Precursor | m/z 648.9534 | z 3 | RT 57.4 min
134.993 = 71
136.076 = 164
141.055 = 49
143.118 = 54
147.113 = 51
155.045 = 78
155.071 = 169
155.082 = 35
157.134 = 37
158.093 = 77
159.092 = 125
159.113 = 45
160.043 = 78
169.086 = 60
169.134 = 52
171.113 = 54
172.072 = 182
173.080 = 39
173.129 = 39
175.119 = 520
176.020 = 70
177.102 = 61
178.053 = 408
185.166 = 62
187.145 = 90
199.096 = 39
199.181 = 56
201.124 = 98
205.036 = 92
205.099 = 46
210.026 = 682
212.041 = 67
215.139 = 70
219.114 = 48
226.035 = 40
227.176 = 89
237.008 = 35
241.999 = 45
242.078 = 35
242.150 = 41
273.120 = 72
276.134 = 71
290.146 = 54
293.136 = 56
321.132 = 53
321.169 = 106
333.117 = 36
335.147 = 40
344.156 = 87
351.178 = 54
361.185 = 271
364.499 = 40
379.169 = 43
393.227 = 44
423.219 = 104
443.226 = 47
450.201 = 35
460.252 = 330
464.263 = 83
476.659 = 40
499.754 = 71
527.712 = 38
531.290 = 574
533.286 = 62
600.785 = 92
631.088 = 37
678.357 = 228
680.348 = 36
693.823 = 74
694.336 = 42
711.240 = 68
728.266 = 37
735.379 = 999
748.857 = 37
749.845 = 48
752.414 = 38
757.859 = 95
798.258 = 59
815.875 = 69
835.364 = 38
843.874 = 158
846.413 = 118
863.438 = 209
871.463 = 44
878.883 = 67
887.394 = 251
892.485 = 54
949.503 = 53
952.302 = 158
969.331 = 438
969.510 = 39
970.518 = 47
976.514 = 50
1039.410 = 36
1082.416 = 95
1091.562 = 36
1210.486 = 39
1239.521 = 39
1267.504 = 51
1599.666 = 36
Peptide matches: {"GNSGDQWSDLQGFAVADR with a sodium ion in place of a proton (+21.982 Da) (unlocalised)": "90%"}
Precursor neutral mass: 1943.838 Da
Annotation:
175.119,y1
290.146,y2
361.185,y3
460.252,y4
531.290,y5
678.357,y6
735.379,y7
863.438,y8
976.514,y9
600.785,y11²⁺
693.823,y12²⁺
757.859,y13²⁺
843.874,y15²⁺
887.394,y16²⁺
172.072,b2
969.331,b9
1082.416,b10
1210.486,b11
1267.504,b12
158.093,y1-NH3
273.120,y2-NH3
344.156,y3-NH3
443.226,y4-NH3
846.413,y8-NH3
423.219,y8-H2O²⁺
835.364,y15-NH3²⁺
878.883,y16-NH3²⁺
155.045,b2-NH3
242.078,b3-NH3
728.266,b7-NH3
952.302,b9-NH3
143.118,internal-AV-CO
171.113,internal-AV
177.102,internal-GF-CO
205.099,internal-GF
219.114,internal-FA
242.150,internal-LQ
276.134,internal-GFA
159.092,immonium W

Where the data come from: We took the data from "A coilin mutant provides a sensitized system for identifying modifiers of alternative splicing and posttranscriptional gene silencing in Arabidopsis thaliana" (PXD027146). Sampled organism(s): Arabidopsis thaliana. The sample: strain: Col-0; material: seedlings; time: 2 weeks old. The protease here was trypsin. Mass spectrometer: Q Exactive. Fragmentation method: HCD.